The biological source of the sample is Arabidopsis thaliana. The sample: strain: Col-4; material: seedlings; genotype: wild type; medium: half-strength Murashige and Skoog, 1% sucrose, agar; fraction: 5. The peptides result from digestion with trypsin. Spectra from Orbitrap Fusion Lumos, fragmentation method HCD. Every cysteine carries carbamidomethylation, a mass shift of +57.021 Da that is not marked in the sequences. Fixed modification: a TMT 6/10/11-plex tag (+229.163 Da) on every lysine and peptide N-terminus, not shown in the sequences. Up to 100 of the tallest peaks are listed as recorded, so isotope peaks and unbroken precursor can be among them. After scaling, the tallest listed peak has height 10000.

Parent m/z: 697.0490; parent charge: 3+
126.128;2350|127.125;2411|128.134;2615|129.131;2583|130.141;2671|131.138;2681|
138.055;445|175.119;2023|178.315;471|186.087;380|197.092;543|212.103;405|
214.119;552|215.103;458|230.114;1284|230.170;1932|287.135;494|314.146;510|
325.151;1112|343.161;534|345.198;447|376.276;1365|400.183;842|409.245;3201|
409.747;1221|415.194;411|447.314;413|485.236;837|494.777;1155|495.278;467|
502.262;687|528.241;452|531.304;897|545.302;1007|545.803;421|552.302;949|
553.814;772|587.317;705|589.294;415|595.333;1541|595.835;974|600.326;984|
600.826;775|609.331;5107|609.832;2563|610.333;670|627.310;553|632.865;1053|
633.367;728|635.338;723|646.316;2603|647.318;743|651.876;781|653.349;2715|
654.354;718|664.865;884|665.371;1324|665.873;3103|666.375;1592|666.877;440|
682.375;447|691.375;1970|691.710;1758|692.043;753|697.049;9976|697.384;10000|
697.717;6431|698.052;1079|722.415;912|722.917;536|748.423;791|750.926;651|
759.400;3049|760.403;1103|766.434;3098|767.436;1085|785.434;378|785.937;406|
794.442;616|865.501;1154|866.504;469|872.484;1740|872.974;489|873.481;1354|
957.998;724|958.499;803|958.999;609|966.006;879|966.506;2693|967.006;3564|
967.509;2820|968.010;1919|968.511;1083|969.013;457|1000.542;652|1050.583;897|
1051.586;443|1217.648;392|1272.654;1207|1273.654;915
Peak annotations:
| m/z | ion |
|---|---|
| 175.119 | y1+ +R |
| 502.262 | y4+ +PTE |
| 589.294 | y5+ +S |
| 646.316 | y6+ +G |
| 759.400 | y7+ +L |
| 872.484 | y8+ +I |
| 1000.542 | y9+ +Q |
| 1272.654 | y12+ +GNT |
| 872.974 | y14++ +KD |
| 345.198 | b1+ +D |
| 409.245 | b3++ +KD |
| 494.777 | b5++ +GN |
| 545.302 | b6++ +T |
| 1217.648 | b7+ +Q |
| 609.331 | b7++ |
| 665.873 | b8++ +I |
| 722.415 | b9++ +L |
| 750.926 | b10++ +G |
| 794.442 | b11++ +S |
| 287.135 | y2-NH3+ |
| 485.236 | y4-NH3+ |
| 600.326 | b7-H2O++ |
| 785.434 | b11-H2O++ |
| 691.375 | precursor-NH3+++ |
| 697.049 | precursor+++ |
| 212.103 | internal TQ-H2O |
| 230.114 | internal TQ |
| 343.161 | internal GSPT |
| 230.170 | whole tag |
| 126.128 | reporter |
| 127.125 | reporter |
| 128.134 | reporter |
| 129.131 | reporter |
| 130.141 | reporter |
| 131.138 | reporter |
| 409.747 | b3++ 13C |
| 495.278 | b5++ 13C |
| 545.803 | b6++ 13C |
| 600.826 | b7-H2O++ 13C |
| 609.832 | b7++ 13C |
| 610.333 | b7++ 13C2 |
| 647.318 | y6+ 13C |
| 666.375 | b8++ 13C |
| 666.877 | b8++ 13C2 |
| 691.710 | precursor-NH3+++ 13C |
| 692.043 | precursor-NH3+++ 13C2 |
| 697.384 | precursor+++ 13C |
| 697.717 | precursor+++ 13C2 |
| 698.052 | precursor+++ 13C3 |
| 722.917 | b9++ 13C |
| 760.403 | y7+ 13C |
| 785.937 | b11-H2O++ 13C |
| 873.481 | y8+ 13C |
| 1273.654 | y12+ 13C |
Proposed peptide: DKDGNTQILGSPTER
Estimated confidence: secure, 99%
Alternative assignments: none
Modifications: only the fixed ones
Calculated mass: 2088.1217 Da
Precursor mass error: +1.7 ppm
Share of listed intensity explained: 67%
Backbone bonds with an ion: 10 of 14
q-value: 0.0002
Stretches of unproven order: K2-D3, G4-N5, P12-E14